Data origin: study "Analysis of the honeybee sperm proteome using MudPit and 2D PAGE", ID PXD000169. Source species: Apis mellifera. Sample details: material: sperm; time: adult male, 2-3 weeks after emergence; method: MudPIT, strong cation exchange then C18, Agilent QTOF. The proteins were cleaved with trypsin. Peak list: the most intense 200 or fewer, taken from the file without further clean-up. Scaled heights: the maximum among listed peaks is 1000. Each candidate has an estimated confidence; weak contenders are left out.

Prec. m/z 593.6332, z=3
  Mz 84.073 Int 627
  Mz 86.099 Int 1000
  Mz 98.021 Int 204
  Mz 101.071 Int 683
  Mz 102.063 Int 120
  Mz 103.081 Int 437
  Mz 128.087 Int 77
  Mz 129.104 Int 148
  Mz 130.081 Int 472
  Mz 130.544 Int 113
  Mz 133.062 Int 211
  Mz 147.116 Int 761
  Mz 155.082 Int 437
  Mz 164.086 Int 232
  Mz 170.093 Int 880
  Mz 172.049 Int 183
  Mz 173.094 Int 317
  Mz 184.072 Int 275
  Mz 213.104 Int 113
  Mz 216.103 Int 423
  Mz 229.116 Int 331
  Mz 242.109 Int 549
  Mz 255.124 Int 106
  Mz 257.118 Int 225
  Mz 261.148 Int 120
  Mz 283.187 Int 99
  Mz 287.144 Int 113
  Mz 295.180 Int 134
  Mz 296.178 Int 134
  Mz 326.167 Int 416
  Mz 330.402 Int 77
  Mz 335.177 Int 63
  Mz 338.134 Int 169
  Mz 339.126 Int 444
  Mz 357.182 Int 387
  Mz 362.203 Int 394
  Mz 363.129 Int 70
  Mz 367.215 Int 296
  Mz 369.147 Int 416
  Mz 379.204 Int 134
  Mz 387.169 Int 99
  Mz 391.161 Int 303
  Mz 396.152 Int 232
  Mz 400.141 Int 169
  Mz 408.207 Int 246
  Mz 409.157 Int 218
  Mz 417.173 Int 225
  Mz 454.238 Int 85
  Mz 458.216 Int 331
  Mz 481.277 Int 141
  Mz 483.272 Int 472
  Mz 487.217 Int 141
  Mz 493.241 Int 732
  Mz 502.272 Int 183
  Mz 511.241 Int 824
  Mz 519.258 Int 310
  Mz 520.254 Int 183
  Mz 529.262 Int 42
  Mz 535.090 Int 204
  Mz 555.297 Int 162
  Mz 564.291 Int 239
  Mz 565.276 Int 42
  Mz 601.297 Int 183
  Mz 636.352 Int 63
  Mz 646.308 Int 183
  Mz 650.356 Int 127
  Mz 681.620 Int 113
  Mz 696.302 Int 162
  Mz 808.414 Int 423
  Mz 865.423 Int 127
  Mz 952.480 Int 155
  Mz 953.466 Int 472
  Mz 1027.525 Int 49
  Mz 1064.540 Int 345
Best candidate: EAINTAVQSGGTIEFGGK
Assignment confidence: 0.90
Mods: none
Chemical formula: C76H123N21O28
Monoisotopic mass: 1777.8846 Da
Precursor mass error: -3.9 ppm
Share of listed intensity explained: 32%
Taxon: Apis mellifera
Order not shown by the fragments: E1-T5, A6-Q8, G11-T12, I13-F15
Peak labels:
- y1 +K, 147.116
- y3 +GG, 261.148
- y6 +IEF, 650.356
- y8 +GT, 808.414
- y9 +G, 865.423
- y10 +S, 952.480
- b5, 529.262
- y1-H2O, 129.104
- y1-NH3, 130.081
- y5-H2O, 519.258
- y5-NH3, 520.254
- b5-H2O, 511.241
- b10-H2O, 953.466
- a2, 173.094
- int EFGG, 391.161
- L/I immonium, 86.099
- Q immonium, 101.071